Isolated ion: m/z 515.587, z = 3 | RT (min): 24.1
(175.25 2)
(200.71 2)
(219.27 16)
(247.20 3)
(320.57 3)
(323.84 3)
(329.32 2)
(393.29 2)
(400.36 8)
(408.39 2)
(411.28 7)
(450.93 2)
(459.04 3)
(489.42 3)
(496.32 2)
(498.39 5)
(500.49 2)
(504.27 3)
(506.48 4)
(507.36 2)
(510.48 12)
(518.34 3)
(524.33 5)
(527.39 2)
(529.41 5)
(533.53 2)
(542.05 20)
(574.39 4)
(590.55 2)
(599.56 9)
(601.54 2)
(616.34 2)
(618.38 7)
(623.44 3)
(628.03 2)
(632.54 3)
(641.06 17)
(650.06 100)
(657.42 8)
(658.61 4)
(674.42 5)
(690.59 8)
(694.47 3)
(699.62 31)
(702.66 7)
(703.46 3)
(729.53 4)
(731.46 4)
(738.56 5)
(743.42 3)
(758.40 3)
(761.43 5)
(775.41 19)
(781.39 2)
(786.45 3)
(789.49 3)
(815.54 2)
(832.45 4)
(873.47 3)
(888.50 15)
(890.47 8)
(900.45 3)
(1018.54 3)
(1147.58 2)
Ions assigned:
ion	m/z
y1+	175.25
y4+	518.34
y6+	775.41
y7+	888.50
y8++	542.05
y9++	599.56
y10++	650.06
y11++	699.62
b2+	247.20
b5+	657.42
y10-H2O++	641.06
y11-H2O++	690.59
a2+	219.27
b5+ 13C	658.61
Proposed peptides:
1. FVTDH[Carbamidomethyl]IQENTQR, very likely, 85%
Modifications: carbamidomethylation on H5
Calculated mass: 1543.7379 Da
Explained intensity: 59%
Cleavages seen: 8 of 11
Observed mass: 1543.739 Da
Stretches of unproven order: Q7-E8, N9-Q11

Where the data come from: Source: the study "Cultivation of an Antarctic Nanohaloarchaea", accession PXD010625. Sample conditions: run type: fraction series; organism: Candidatus Nanohaloarchaeum antarcticus with Halorubrum lacusprofundi (enrichment co-culture); material: cells (whole cell protein extract); extract: SDS-PAGE gel slice, in-gel trypsin digest; fraction: gel slice below 52 kDa. Digestion enzyme: trypsin. The instrument used was Orbitrap Fusion Lumos. Fragment tolerance: 0.5 m/z.